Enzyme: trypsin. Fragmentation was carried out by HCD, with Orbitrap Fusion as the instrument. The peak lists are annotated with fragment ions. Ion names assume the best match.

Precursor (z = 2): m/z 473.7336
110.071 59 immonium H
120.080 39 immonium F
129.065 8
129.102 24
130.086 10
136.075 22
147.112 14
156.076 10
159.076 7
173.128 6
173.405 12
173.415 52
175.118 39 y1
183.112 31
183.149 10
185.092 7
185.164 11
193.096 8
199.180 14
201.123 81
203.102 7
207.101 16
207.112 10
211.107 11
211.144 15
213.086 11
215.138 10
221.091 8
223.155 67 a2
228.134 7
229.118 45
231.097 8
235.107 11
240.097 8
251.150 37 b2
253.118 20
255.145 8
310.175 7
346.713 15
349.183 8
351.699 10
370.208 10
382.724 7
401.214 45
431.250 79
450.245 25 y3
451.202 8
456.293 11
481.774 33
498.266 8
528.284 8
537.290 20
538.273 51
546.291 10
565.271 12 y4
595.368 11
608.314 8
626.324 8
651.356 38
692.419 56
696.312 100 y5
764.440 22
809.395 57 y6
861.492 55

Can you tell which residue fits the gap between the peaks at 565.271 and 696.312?
Observed 131.041, residue mass 131.040, matched to methionine (M).

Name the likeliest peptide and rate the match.
HIMDFQR (prob. 98%)